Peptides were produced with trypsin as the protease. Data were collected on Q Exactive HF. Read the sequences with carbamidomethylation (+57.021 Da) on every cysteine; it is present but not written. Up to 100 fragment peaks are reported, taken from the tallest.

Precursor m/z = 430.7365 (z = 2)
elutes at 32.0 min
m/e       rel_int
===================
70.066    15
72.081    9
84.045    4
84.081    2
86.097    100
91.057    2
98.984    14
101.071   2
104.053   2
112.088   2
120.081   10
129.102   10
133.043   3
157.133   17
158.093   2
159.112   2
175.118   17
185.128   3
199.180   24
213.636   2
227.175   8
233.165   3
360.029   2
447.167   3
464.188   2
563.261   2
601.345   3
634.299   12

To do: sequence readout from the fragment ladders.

The precursor appears at m/z 430.7365 with charge 2+; its neutral mass is 859.458 Da.

Reading the y ions from the C-terminus, with water plus a proton (19.018) as the start:
y1 175.118: +156.100 = R
y3 464.188: +289.070 = a gap that may be C(+57.02) + E (this step gives no order)
y4 563.261: +99.073 = V
y5 634.299: +71.038 = A
From the end of the y ladder to the whole peptide (MH+): 226.17 = maybe L/I + L/I

These steps get as far as (226.17 Da)AV(289.070 Da)R, leaving the gaps open.

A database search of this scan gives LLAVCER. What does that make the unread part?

LL accounts for the 226.17 gap (calc. 226.168).
C(cam)E accounts for the 289.070 gap (calc. 289.073).
Whole peptide: calculated 859.459 Da, measured 859.458.

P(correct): 0.95
Assignments:
  175.118 y1
  464.188 y3
  563.261 y4
  634.299 y5
  227.175 b2
  158.093 y1-17
  447.167 y3-17
  199.180 a2
  157.133 int(LA-28)
  185.128 int(LA)
  72.081 imm. V
  84.045 imm. E-18
  86.097 imm. L/I
  112.088 imm. R-17
  133.043 imm. C(cam)